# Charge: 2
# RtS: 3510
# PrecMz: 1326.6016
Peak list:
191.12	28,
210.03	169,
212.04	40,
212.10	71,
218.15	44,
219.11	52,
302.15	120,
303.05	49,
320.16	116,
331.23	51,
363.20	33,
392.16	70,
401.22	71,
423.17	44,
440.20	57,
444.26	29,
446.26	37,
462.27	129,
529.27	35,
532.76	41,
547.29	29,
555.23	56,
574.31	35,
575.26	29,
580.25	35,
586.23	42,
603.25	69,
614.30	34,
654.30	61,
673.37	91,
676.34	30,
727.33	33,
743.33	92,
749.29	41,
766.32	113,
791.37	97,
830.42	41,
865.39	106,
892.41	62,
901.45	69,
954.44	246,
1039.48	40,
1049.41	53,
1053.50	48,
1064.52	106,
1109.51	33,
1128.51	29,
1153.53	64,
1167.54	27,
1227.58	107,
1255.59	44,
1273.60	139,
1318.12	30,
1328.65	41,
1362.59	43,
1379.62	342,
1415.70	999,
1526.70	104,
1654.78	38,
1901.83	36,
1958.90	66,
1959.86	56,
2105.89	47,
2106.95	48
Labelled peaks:
m/z 1379.62: y12
m/z 1273.60: b11
m/z 302.15: b3-H2O
m/z 320.16: b3
m/z 1526.70: y13
m/z 791.37: y7
m/z 401.22: b4-H2O
m/z 1153.53: y10
m/z 892.41: y8
m/z 219.11: b2
m/z 331.23: y3
m/z 1255.59: b11-H2O
m/z 218.15: y2
m/z 1362.59: y12-NH3
m/z 1039.48: y9
m/z 1654.78: y14
m/z 446.26: y4
m/z 1901.83: y16
m/z 529.27: b5-H2O
m/z 574.31: y5
m/z 1109.51: b10-NH3
m/z 676.34: b6-H2O
m/z 547.29: b5
m/z 191.12: a2
Peptide candidates:
1. AFTVQFGSC[+57.0215]KFPENFTGC[+57.0215]QDLAK, probable
Mods: carbamidomethylation on C9 and carbamidomethylation on C18 | Calculated mass: 2651.2148 Da | Bonds covered: 15 of 22 | Protein: Photosystem I reaction center subunit N, chloroplastic (PSAN, P49107) | Protein positions: 118-140 | Precursor neutral mass: 2651.189 Da | Stretches of unproven order: A1-F2, V4-Q5, F6-G7, S8-C9, P12-E13, G17-C18, A22-K23

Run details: The sample was sourced from Arabidopsis thaliana. Experimental condition: strain: Col-0; material: seedlings; time: 2 weeks old. Proteins were digested with trypsin. Spectra were acquired by HCD fragmentation; the instrument was Q Exactive.